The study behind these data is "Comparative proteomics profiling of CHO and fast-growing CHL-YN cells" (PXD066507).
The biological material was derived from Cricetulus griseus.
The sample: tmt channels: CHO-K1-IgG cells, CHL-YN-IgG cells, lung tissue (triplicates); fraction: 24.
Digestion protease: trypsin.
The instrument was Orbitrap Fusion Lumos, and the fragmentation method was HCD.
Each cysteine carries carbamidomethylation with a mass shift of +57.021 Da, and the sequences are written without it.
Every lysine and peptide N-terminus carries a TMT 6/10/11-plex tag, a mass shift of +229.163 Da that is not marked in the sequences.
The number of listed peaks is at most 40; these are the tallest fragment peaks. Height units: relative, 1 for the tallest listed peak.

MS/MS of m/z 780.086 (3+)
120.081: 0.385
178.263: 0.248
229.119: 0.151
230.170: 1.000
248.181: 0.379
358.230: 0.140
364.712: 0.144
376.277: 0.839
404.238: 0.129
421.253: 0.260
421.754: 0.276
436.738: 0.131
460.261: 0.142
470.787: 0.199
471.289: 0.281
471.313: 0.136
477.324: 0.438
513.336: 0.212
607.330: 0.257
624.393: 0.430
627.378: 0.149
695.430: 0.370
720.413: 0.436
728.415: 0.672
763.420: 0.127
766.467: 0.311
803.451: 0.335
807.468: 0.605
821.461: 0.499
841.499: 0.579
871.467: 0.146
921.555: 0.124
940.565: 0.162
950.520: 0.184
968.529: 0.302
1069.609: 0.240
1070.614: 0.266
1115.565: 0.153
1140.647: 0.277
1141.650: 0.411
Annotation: 120.08 is F immonium; 230.17 is intact tag; 376.28 is y1; 460.26 is b2; 477.32 is y2; 607.33 is b3; 624.39 is y3; 695.43 is y4; 720.41 is b4; 766.47 is y5; 803.45 is b5-H2O; 821.46 is b5; 950.52 is b6-H2O; 968.53 is b6; 1115.57 is b7
Interpretation: TEFLTFM(+15.99)NTELAAFTK, 0.99
Modifications: oxidation on M7
Formula: C102[13C]8H170N20[15N]2O31S
Bond coverage: 11 of 15
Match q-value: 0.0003
Stretches of unproven order: T1-E2, N8-L11
Probably mixed in: QIQELVEAIVLPM(+15.99)NHK, charge 3, m/z 779.45; its peaks: 471.31 is b2; 513.34 is y2; 627.38 is y3; 728.42 is b4; 841.50 is b5; 871.47 is y5; 940.57 is b6; 1069.61 is b7; 1140.65 is b8